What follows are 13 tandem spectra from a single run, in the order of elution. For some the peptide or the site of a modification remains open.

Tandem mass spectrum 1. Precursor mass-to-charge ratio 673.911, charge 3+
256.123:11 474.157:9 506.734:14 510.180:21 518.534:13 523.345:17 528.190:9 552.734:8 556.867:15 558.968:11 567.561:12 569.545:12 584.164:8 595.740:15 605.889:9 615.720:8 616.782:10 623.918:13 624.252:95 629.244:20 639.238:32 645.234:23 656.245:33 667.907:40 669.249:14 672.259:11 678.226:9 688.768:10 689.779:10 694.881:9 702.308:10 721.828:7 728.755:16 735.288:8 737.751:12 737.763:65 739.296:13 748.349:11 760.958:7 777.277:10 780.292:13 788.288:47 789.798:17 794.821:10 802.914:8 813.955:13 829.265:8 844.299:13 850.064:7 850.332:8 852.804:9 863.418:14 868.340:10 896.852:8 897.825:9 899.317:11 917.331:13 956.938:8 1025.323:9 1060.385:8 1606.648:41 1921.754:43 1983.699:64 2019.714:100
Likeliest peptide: EGEETEGS(ph)EEDDKENDK
Estimated probability: 0.99
Runners-up: nothing close
PTMs: phosphorylation on S8 | Chemical formula: C74H115N20O44P | Protein's organism: Homo sapiens
Peak identities:
y6+ 748.349
y12++ 737.763
y13++ 788.288
y14++ 852.804
y15++ 917.331
y10-H3PO4++ 595.740
y11-H3PO4++ 624.252
y12-H3PO4++ 688.768
y12-H2O++ 728.755
y13-H3PO4++ 739.296
y14-H3PO4+ 1606.648
y14-NH3++ 844.299
y15-H3PO4++ 868.340
y16-H3PO4++ 896.852
b5-H2O+ 528.190
prec-H2O+++ 667.907
prec+ 2019.714

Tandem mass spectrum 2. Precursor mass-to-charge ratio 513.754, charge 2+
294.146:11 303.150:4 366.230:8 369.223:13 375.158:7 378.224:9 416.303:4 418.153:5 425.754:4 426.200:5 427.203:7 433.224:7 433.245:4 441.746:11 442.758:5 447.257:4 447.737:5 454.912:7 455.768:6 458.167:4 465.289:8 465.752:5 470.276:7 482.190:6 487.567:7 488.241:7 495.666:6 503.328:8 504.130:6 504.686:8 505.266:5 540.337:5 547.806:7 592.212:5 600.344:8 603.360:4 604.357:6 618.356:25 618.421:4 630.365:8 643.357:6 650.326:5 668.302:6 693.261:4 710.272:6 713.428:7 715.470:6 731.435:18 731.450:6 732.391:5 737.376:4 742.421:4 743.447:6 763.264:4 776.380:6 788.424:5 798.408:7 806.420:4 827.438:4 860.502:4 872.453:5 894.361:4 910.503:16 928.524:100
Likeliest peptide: S(ph)QLDSLKR
Estimated probability: 0.99
Runners-up: nothing close
PTMs: phosphorylation on S1 | Chemical formula: C39H72N13O17P | Protein's organism: Homo sapiens
Peak identities:
y3+ 416.303
y4+ 503.328
y5+ 618.356
y6+ 731.435
y6++ 366.230
y5-H2O+ 600.344
y6-H2O+ 713.428
b4-H3PO4+ 426.200

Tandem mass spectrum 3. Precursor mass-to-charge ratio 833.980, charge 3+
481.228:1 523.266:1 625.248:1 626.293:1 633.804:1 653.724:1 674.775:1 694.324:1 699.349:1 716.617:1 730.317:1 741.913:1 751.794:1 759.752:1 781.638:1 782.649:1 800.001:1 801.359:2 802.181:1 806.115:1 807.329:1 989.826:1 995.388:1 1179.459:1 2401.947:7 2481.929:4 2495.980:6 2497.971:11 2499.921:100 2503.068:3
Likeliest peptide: none found

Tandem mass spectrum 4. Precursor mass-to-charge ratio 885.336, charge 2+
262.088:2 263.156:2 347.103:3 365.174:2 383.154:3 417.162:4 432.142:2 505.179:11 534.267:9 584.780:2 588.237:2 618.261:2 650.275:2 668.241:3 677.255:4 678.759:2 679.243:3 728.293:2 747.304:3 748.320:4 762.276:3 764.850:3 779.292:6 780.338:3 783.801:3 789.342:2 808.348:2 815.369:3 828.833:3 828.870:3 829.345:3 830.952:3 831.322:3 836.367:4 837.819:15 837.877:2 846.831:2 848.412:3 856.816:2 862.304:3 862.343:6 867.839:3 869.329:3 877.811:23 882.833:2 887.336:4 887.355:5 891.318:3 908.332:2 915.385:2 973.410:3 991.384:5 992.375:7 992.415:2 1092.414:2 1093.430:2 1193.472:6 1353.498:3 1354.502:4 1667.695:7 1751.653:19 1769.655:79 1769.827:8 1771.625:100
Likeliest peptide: GEETC(cam)TTEDEIY(ph)SR
Estimated probability: 0.85
Runners-up: anything else 0.15
PTMs: carbamidomethylation on C5 and phosphorylation on Y12 | Chemical formula: C67H105N18O34PS | Protein's organism: Homo sapiens
Peak identities:
y3+ 505.179
y4+ 618.261
y5+ 747.304
y6+ 862.343
y7+ 991.384
y8+ 1092.414
y9+ 1193.472
y10+ 1353.498
y10++ 677.255
y13++ 856.816
b4+ 417.162
b7+ 779.292
b8+ 908.332
y9-H2O++ 588.237
y10-H2O++ 668.241
y12-NH3++ 783.801
prec+ 1769.655
y10+ 13C 1354.502

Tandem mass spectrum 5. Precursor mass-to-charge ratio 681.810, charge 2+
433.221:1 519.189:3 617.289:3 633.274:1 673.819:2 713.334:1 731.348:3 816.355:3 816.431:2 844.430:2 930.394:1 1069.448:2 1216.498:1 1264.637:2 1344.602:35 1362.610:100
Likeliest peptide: EFRNPSIY(ph)EK
Estimated probability: 0.90
Runners-up: nothing close
PTMs: phosphorylation on Y8 | Chemical formula: C58H88N15O21P | Protein's organism: Homo sapiens
Peak identities:
y3+ 519.189
y6+ 816.355
y7+ 930.394
y9++ 617.289
b3+ 433.221
b6+ 731.348
b7+ 844.430
b9+ 1216.498
b6-H2O+ 713.334
b8-H2O+ 1069.448
prec+ 1362.610

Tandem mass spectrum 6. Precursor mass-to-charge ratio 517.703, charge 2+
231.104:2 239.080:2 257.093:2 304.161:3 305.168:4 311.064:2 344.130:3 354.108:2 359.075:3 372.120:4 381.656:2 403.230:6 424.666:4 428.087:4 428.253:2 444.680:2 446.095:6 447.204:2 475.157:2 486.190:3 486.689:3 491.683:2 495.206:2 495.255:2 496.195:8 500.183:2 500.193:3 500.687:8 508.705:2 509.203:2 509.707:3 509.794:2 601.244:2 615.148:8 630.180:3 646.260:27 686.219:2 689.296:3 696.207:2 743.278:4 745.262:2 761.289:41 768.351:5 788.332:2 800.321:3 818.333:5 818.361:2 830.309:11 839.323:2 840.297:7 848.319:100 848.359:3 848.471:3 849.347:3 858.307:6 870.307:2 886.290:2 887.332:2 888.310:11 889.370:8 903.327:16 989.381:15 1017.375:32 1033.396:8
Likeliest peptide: WSDY(ph)VER
Estimated probability: 0.99
Runners-up: nothing close
PTMs: phosphorylation on Y4 | Chemical formula: C43H60N11O17P | Protein's organism: Homo sapiens
Peak identities:
y2+ 304.161
y3+ 403.230
y4+ 646.260
y5+ 761.289
y6+ 848.319
y6++ 424.666
y5-H2O+ 743.278
y6-H2O+ 830.309
SDY(ph)-H2O internal 428.087
SDY(ph) internal 446.095

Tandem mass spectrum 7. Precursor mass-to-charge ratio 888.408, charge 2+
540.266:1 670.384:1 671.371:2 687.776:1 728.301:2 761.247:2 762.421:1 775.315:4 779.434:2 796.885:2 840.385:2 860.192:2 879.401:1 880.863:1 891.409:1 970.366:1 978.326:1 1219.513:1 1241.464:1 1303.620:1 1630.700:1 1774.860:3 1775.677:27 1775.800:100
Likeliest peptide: LISQDIHSNTY(ph)NYK
Estimated probability: 0.20
Runners-up: LISQDIHS(ph)NTYNYK 0.20; LISQDIHSNTYNY(ph)K 0.15; LISQDIHSNT(ph)YNYK 0.05; anything else 0.40
The fragments leave the site open.
Peak identities, taking the likeliest candidate:
y9+ 1219.513
y12++ 775.315
b6+ 670.384
b5-NH3+ 540.266
prec-H2O++ 879.401
prec+ 1775.800

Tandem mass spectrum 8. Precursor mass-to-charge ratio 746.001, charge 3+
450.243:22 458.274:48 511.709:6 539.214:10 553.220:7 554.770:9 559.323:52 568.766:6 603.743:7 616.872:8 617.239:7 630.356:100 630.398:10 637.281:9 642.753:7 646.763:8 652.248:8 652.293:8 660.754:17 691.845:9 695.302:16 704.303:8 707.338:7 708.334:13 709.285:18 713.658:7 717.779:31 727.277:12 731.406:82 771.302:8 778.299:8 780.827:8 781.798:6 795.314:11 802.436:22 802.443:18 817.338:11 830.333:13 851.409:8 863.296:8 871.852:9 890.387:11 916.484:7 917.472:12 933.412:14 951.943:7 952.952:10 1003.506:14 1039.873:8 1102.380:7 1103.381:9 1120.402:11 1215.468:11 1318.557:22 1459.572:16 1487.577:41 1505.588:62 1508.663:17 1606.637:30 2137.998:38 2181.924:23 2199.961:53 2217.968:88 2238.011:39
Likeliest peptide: EAGLS(ph)QSHDDLSNATATPSVR
Estimated probability: 0.50
Runners-up: EAGLSQS(ph)HDDLSNATATPSVR 0.40
The fragments leave the site open.
Protein's organism: Homo sapiens
Peak identities, taking the likeliest candidate:
y4+ 458.274
y5+ 559.323
y6+ 630.356
y7+ 731.406
y8+ 802.443
y9+ 916.484
y10+ 1003.506
y17++ 933.412
b10+ 1120.402
b11++ 617.239
b12++ 660.754
b13++ 717.779
b14+ 1505.588
b15+ 1606.637
b10-H2O+ 1102.380
b10-NH3+ 1103.381
b10-H3PO4++ 511.709
b11-H2O+ 1215.468
b12-NH3++ 652.248
b14-H2O+ 1487.577
b14-H3PO4++ 704.303
b15-H3PO4+ 1508.663
b15-NH3++ 795.314
b16-H2O++ 830.333

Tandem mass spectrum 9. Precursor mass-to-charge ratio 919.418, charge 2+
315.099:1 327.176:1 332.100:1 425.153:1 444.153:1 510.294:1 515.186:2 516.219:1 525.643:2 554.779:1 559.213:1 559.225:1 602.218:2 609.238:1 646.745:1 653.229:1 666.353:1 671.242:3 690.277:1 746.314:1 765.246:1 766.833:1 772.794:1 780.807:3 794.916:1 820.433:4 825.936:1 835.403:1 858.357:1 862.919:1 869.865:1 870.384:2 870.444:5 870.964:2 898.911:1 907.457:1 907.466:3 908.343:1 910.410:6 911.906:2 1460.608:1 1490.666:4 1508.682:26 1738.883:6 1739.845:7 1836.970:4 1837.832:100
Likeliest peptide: TRS(ph)PSPTLGES(ph)LAPHK
Estimated probability: 0.45
Runners-up: TRS(ph)PSPT(ph)LGESLAPHK 0.05; T(ph)RSPSPTLGES(ph)LAPHK 0.05; anything else 0.45
The fragments leave the site open.
Peak identities, taking the likeliest candidate:
b3+ 425.153
b5+ 609.238
y8-H3PO4+ 820.433
b3-H3PO4+ 327.176
prec-H3PO4++ 870.444
prec-H2O++ 910.410
prec+ 1837.832

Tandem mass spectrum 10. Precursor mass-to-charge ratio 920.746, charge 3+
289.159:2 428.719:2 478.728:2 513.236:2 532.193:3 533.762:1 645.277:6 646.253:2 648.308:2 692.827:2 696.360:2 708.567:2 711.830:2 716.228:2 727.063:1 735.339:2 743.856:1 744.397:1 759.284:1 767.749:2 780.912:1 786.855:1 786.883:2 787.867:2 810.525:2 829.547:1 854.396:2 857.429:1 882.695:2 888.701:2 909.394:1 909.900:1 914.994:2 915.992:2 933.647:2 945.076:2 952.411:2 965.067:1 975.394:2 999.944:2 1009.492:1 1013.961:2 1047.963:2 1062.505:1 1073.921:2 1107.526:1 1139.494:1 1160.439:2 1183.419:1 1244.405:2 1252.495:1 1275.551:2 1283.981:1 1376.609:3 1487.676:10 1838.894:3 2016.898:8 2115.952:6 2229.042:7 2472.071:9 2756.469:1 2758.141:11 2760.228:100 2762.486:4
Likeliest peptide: ERPTPSLNNNC(cam)TTSEDSLVLY(ph)NR
Estimated probability: 0.90
Runners-up: nothing close
PTMs: carbamidomethylation on C11 and phosphorylation on Y21 | Chemical formula: C110H179N34O45PS | Protein's organism: Homo sapiens
Peak identities:
y2+ 289.159
y3+ 532.193
y4+ 645.277
y6+ 857.429
y10+ 1275.551
y11+ 1376.609
b9+ 1009.492
b12++ 692.827
b14++ 786.855
b17++ 952.411
b18+ 2016.898
b19+ 2115.952
b20+ 2229.042
b21+ 2472.071
b18-H2O++ 999.944
prec+ 2760.228

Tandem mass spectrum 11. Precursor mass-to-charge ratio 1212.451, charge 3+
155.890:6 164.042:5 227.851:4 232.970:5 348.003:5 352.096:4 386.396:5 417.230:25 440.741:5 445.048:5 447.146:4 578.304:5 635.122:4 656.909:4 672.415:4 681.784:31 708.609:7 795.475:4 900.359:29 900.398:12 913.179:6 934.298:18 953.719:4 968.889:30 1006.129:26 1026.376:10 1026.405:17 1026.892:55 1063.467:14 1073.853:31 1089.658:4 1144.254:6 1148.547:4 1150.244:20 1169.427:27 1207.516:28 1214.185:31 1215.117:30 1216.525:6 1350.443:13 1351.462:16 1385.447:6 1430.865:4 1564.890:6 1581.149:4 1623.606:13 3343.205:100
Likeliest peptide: (ac)-SYPADDY(ph)ESEAAYDPYAY(ph)PSDYDMHTGDPK
Estimated probability: 0.40
Runners-up: (ac)-SYPADDY(ph)ESEAAYDPY(ph)AYPSDYDMHTGDPK 0.25; (ac)-SY(ph)PADDYESEAAYDPYAY(ph)PSDYDMHTGDPK 0.15; (ac)-SY(ph)PADDYESEAAYDPY(ph)AYPSDYDMHTGDPK 0.05; anything else 0.15
The fragments leave the site open.
Protein's organism: Homo sapiens
Peak identities, taking the likeliest candidate:
y8+ 900.398
y9+ 1063.467
y12++ 681.784
y16++ 968.889
y17++ 1026.376
y27++ 1623.606
y28+ 3343.205
b7+ 934.298
b11+ 1350.443

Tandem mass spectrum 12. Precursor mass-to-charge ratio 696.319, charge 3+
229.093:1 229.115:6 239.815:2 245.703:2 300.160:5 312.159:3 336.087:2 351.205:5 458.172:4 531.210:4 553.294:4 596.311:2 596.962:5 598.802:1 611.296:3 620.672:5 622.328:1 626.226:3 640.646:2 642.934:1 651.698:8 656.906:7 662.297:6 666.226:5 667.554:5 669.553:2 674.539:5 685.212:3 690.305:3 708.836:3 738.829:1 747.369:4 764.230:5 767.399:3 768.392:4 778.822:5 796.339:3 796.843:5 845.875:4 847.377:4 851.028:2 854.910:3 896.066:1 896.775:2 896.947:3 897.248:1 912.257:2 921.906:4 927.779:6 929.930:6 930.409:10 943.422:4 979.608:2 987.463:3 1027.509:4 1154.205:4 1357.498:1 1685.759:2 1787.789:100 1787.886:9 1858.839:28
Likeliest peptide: LDAPVDY(ph)FYRPETQHR
Estimated probability: 0.45
Runners-up: LDAPVDYFY(ph)RPETQHR 0.40
The fragments leave the site open.
Protein's organism: Homo sapiens
Peak identities, taking the likeliest candidate:
y10++ 738.829
y11++ 796.339
y12++ 845.875
y13+ 1787.789
y14+ 1858.839
y14++ 929.930
b2+ 229.115
b3+ 300.160
b6+ 611.296
prec-H2O+++ 690.305
PVD internal 312.159
y11++ 13C 796.843

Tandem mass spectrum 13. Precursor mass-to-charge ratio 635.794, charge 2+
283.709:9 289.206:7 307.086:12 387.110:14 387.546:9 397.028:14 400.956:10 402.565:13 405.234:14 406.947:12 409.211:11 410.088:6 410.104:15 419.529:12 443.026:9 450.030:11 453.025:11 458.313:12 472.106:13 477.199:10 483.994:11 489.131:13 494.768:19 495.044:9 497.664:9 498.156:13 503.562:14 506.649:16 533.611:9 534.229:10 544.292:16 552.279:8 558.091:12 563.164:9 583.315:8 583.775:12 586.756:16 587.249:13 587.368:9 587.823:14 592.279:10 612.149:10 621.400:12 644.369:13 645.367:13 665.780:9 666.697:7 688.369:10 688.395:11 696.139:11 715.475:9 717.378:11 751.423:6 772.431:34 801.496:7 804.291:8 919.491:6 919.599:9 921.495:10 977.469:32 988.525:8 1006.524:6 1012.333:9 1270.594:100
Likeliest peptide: S(ph)PSFGAGEGLLR
Estimated probability: 0.70
Runners-up: SPS(ph)FGAGEGLLR 0.20
The fragments leave the site open.
Protein's organism: Homo sapiens
Peak identities, taking the likeliest candidate:
y4+ 458.313
y6+ 644.369
y8+ 772.431
y9+ 919.491
y10+ 1006.524
y10-H2O+ 988.525
y10-H2O++ 494.768

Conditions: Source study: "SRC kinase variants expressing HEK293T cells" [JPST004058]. The sample originates from Homo sapiens. Sample details: strain: HEK293T; material: cell lysate; extract: TiO2 phosphopeptide enrichment. Enzyme: trypsin.